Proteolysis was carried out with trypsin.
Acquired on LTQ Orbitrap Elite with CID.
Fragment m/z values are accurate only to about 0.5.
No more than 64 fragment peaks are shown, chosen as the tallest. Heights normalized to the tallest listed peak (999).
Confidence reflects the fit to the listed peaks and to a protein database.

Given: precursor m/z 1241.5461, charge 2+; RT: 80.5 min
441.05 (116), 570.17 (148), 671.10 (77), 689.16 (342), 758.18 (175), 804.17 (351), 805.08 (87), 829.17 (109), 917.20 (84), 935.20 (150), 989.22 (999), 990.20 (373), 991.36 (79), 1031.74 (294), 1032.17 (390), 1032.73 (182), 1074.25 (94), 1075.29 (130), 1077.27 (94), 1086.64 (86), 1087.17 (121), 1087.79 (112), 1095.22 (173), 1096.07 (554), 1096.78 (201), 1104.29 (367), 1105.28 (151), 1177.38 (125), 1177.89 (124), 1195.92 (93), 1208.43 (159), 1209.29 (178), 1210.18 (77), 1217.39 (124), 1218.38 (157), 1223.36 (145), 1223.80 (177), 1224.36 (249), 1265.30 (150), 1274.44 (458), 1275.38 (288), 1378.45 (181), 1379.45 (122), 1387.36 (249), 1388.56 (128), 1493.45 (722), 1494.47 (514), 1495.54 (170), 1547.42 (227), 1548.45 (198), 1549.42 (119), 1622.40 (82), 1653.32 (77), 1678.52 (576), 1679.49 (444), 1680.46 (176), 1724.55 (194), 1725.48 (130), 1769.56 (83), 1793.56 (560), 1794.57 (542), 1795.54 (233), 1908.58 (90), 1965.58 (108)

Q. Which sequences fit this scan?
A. AGYKPGDDMC[+57.0215]LGLDC[+57.0215]ASTEFFK, probability 90%

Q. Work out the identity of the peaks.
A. y3 (441.05); y4 (570.17); b7 (689.16); y6 (758.18); b8 (804.17); b8 M+1 (805.08); y7 (829.17); b9-H2O (917.20); b9 (935.20); y8 (989.22); y8 M+1 (990.20); y18 2+ (1032.17); b10-H2O (1077.27); b10 (1095.22); y19 2+ (1096.07); y9 (1104.29); y9 M+1 (1105.28); y20 2+ (1177.38); b11 (1208.43); y10 (1217.39); b12 (1265.30); y11 (1274.44); y11 M+1 (1275.38); b13 (1378.45); b13 M+1 (1379.45); y12 (1387.36); y12 M+1 (1388.56); b14 (1493.45); b14 M+1 (1494.47); y13 (1547.42); y13 M+1 (1548.45); b15 (1653.32); y14 (1678.52); y14 M+1 (1679.49); b16 (1724.55); b16 M+1 (1725.48); y15 (1793.56); y15 M+1 (1794.57); y16 (1908.58); y17 (1965.58)

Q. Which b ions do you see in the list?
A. b7, b8, b9, b10, b11, b12, b13, b14, b15 and b16.